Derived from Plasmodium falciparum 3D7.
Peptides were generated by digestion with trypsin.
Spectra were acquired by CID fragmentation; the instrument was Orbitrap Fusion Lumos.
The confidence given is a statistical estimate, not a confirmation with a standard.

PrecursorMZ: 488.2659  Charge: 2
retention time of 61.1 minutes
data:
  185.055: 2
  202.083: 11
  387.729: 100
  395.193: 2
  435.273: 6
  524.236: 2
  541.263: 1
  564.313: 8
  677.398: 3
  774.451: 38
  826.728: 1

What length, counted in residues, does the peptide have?
The peptide has 8 residues.

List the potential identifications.
SNPLEFLR, 99%

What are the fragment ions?
185.055  b2-17
202.083  b2
387.729  y6^2
395.193  b4-17
435.273  y3
524.236  b5-17
541.263  b5
564.313  y4
677.398  y5
774.451  y6

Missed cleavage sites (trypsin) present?
The peptide contains none.

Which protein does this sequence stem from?
Serine-repeat antigen protein 6 (SERA6, Q9TY96), residues 688 to 695.

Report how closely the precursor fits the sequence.
With a calculated m/z of 488.2665, the error comes to -1.3 ppm.

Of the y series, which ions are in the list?
y3, y4, y5 and y6.